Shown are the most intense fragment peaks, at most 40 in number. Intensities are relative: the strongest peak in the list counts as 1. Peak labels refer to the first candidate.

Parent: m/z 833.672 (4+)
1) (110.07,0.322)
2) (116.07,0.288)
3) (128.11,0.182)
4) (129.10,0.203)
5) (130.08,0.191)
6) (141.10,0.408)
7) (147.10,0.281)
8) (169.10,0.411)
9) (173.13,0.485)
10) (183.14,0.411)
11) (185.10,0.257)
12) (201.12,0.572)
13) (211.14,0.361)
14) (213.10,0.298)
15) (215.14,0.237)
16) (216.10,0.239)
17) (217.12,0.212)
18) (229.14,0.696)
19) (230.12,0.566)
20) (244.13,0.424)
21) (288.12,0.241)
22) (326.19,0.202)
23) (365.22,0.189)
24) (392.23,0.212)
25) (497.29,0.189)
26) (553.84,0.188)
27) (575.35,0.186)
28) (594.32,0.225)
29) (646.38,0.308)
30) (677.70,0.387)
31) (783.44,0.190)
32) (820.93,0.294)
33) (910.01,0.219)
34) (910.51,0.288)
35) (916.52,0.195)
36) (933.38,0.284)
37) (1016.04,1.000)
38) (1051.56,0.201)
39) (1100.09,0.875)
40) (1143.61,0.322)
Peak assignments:
| m/z | ion |
|---|---|
| 110.07 | imm. H |
| 129.10 | y1-H2O |
| 173.13 | a2 |
| 201.12 | b2 |
| 211.14 | int IP |
| 216.10 | int TN |
| 288.12 | int TGE |
| 392.23 | y7++ |
| 553.84 | y10++ |
| 575.35 | y5 |
| 677.70 | y18+++ |
| 910.01 | y16++ |
| 910.51 | y16++ iso1 |
| 933.38 | b9 |
| 1016.04 | y18++ |
| 1051.56 | y19++ |
| 1100.09 | y20++ |
| 1143.61 | y21++ |
Candidate sequences:
#1 VTGETNTDDLSPAPDAWSRPDIPLHALAMLK [highly likely, 90%]
Modifications: none | Chemical formula: C146H231N39O48S | Intensity explained: 50% | Bonds covered: 10 of 30 | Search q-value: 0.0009 | Organism: Escherichia coli

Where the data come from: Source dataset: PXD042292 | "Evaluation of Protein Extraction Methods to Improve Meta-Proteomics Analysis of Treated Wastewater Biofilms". The study compares protein extraction methods for metaproteomics of reclaimed water biofilms. Six methods (B-PER, RIPA, PreOmics, SDS, AllPrep, Urea) were tested on a mixed culture of four bacteria, and the best four were then applied to non-chlorinated and chlorinated treated wastewater effluent biofilms. Digest: trypsin. The instrument used was Q Exactive HF.